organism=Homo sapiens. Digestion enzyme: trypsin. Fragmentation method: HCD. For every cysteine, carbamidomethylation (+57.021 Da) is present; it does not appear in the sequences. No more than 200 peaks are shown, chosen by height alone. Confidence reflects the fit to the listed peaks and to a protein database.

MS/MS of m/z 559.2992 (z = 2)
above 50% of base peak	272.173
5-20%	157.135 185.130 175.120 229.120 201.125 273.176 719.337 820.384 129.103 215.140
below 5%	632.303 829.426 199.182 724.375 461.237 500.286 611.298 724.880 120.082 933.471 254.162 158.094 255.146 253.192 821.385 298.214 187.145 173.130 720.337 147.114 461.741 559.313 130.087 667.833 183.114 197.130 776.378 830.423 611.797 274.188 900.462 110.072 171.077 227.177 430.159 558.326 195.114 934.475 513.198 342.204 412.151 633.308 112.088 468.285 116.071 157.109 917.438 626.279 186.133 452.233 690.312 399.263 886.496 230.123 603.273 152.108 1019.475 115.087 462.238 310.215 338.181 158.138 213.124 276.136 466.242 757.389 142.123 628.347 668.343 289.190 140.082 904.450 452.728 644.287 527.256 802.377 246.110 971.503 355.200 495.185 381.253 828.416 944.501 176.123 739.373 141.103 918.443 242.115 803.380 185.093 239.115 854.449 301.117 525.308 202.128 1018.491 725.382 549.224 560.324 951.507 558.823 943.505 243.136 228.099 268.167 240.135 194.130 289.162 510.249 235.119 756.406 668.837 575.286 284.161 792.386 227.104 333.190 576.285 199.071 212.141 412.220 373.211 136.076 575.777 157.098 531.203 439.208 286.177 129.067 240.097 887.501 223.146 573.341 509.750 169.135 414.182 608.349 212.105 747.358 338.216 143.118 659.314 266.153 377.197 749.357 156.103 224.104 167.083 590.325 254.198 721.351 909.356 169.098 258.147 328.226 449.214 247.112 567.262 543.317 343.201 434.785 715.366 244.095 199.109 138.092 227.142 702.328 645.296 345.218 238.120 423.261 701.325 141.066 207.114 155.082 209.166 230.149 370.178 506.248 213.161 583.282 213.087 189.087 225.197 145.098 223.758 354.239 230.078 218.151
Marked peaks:
  175.120 y1
  272.173 y2
  575.286 y5
  632.303 y6
  719.337 y7
  820.384 y8
  933.471 y9
  185.130 b2
  298.214 b3
  399.263 b4
  543.317 b6
  157.109 y1-H2O
  158.094 y1-NH3
  254.162 y2-H2O
  255.146 y2-NH3
  370.178 y3-NH3
  701.325 y7-H2O
  802.377 y8-H2O
  381.253 b4-H2O
  468.285 b5-H2O
  525.308 b6-H2O
  828.416 b9-H2O
  157.135 a2
  171.077 int. TS-H2O
  185.093 int. DP-CO
  187.145 int. LT-CO
  189.087 int. TS
  197.130 int. LT-H2O
  199.182 int. LL-CO
  213.087 int. DP
  215.140 int. LT
  227.177 int. LL
  228.099 int. TSG-H2O
  246.110 int. TSG
  310.215 int. LLT-H2O
  328.226 int. LLT
  112.088 immonium R-NH3
  158.138 a2 M+1
  176.123 y1 M+1
  186.133 b2 M+1
  273.176 y2 M+1
  633.308 y6 M+1
  720.337 y7 M+1
  803.380 y8-H2O M+1
  821.385 y8 M+1
  934.475 y9 M+1
First choice: ALLTSGTSDPR
Conf.: almost certain, 99%
PTMs: none | Chemical formula: C46H80N14O18 | Monoisotopic mass: 1116.5775 Da | Mass error: +5.7 ppm | Bond coverage: 7 of 10 | Protein: Serine protease HTRA2, mitochondrial (HTRA2, O43464) | Organism: Homo sapiens